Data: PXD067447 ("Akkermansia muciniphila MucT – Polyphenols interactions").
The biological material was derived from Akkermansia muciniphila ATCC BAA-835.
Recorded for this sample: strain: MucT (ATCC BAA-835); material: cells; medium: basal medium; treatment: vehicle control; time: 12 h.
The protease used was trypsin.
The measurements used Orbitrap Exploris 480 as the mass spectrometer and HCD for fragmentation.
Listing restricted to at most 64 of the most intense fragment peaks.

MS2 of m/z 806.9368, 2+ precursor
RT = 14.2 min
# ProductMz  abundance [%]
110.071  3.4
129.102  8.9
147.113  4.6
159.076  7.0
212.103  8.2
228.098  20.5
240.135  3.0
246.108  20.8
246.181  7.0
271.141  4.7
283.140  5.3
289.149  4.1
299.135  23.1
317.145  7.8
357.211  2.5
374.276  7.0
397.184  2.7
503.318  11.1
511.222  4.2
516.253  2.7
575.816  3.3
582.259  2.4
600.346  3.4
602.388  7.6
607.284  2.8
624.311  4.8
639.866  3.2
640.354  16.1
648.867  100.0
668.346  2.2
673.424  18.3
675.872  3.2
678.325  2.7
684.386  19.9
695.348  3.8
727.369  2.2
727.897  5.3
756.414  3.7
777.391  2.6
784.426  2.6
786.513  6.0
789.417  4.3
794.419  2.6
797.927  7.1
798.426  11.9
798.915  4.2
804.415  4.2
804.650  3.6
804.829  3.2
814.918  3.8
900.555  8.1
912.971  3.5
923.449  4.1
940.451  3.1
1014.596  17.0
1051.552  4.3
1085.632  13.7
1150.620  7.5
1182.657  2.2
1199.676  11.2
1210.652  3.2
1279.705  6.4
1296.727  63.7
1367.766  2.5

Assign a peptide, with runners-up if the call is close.
TGSAPNANNIAVEKVK, probability 99%

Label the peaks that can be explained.
y12++	648.867
y12+	1296.727
b4-H2O+	299.135
b3+	246.108
b3-H2O+	228.098
y13++	684.386
y6+	673.424
y9+	1014.596
y12-NH3++	640.354
y10+	1085.632
prec-NH3++	798.426
y11+	1199.676
y4+	503.318
y1-H2O+	129.102
int(PN)	212.103
y8+	900.555
b4+	317.145
y5+	602.388
prec-H2O++	797.927
y2+	246.181
b2+	159.076
y3+	374.276
y12-NH3+	1279.705
y7+	786.513
int(APN)	283.140
y14++	727.897
int(PNANNI)	624.311
y1+	147.113
a4+	289.149
y15++	756.414
y11++	600.346
y13-NH3++	675.872
y12-H2O++	639.866
b10+	940.451
int(PNAN)	397.184
y13+	1367.766
int(VEK)	357.211
y11-NH3+	1182.657